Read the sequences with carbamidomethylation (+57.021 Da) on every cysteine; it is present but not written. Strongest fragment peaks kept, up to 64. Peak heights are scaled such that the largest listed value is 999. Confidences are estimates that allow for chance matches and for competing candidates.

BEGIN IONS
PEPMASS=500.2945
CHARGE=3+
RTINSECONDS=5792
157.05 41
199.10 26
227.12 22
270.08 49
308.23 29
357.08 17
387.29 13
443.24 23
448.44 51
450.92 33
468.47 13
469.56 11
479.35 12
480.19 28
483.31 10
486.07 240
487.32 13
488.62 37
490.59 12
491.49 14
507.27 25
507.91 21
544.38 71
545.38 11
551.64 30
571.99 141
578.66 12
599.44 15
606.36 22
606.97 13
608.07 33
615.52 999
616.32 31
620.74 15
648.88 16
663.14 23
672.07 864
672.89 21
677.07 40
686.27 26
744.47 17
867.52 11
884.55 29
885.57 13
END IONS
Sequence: [Carbamyl]-IISELREAGARIK (prob. 0.90)
Error: -0.7 ppm | Explained intensity: 83% | Protein's organism: Bacillus subtilis | Precursor neutral mass: 1497.862 Da | Order not shown by the fragments: G9-I12
Peaks accounted for: y11(2+) or y6 = 615.52, y12(2+) = 672.07, b4 = 486.07, y10(2+) = 571.99, y5 = 544.38, y12(3+) = 448.44, b2 = 270.08, b1 = 157.05, b12(2+) = 677.07, y8(2+) = 450.92, b7 = 884.55, y6(2+) = 308.23, y11-H2O(2+) = 606.36, y7 = 744.47, b7+i = 885.57, y5+i = 545.38

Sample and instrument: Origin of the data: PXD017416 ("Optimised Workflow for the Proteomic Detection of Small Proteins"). The sample was sourced from Bacillus subtilis subsp. subtilis str. 168. Recorded for this sample: strain: 168 trp+; material: cells; extract: Lys-C digest; method: LTQ Orbitrap Elite, CID. Fragmentation method: CID. MS2 resolution: low (0.5 m/z tolerance).